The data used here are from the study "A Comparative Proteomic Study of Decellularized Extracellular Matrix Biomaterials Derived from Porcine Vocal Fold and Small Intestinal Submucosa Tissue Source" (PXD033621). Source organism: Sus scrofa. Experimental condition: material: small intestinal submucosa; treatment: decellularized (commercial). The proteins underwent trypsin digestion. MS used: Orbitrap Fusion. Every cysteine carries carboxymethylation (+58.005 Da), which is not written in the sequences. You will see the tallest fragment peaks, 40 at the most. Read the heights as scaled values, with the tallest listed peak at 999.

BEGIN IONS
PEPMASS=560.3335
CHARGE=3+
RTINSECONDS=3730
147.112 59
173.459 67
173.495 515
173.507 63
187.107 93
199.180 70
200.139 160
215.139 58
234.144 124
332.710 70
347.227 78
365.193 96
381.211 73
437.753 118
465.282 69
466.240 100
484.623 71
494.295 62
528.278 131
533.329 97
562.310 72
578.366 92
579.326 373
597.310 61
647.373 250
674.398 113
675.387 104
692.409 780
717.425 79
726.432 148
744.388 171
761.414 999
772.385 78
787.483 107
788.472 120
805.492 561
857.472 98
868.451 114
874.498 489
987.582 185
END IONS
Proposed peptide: HLTLNLLSKEIELR 0.90
PTMs: none
Explained intensity: 45%
Bond coverage: 4 of 13
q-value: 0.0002
Measured neutral mass: 1677.979 Da
Peak identities: 215.14 int LT, 437.75 y7²⁺, 465.28 b4, 494.30 y8²⁺, 579.33 b5, 674.40 b6-H2O, 675.39 b6-NH3, 692.41 b6, 787.48 b7-H2O, 788.47 b7-NH3, 805.49 b7, 857.47 y7-NH3, 874.50 y7, 987.58 y8